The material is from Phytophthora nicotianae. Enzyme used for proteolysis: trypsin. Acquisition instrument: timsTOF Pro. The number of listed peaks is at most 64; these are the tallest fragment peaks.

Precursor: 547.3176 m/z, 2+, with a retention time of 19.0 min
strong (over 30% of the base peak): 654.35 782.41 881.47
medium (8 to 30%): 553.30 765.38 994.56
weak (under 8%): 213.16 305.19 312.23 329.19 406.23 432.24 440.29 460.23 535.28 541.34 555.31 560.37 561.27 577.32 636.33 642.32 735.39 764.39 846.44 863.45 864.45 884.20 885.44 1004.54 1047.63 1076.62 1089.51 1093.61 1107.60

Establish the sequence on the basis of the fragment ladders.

Given a precursor m/z of 547.3176 and a charge of 2+, the neutral mass equals 1092.621 Da.

y ions in order from the C-terminus, measured from water plus a proton (19.018):
y(n) 406.23: +387.21 = a stretch of undetermined residues
y(n) 553.30: +147.07 = F
y(n) 654.35: +101.05 = T
y(n) 782.41: +128.06 = Q
y(n) 881.47: +99.06 = V
y(n) 994.56: +113.09 = L/I
The last y ion falls 99.07 short of MH+, which corresponds to V

From the N-terminus, the b series, with one proton (1.007) as its origin:
b2 213.16: +212.15 = maybe L/I + V; order not shown
b3 312.23: +99.07 = V
b4 440.29: +128.06 = Q
b5 541.34: +101.05 = T

Result: VLVQTF[387.21 Da], incomplete where a mass is shown. Leu and Ile weigh the same, so both are written L.

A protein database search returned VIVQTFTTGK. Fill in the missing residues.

TTGK accounts for the 387.21 gap (calc. 387.212).
Total: 1092.618 Da calculated, 1092.621 Da from the precursor.

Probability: 0.99
Peak labels:
m/z 406.23: y4
m/z 553.30: y5 +F
m/z 654.35: y6 +T
m/z 782.41: y7 +Q
m/z 881.47: y8 +V
m/z 994.56: y9 +I
m/z 213.16: b2 +VI
m/z 312.23: b3 +V
m/z 440.29: b4 +Q
m/z 541.34: b5 +T
m/z 535.28: y5-18
m/z 764.39: y7-18
m/z 765.38: y7-17
m/z 864.45: y8-17
m/z 432.24: y8-18^2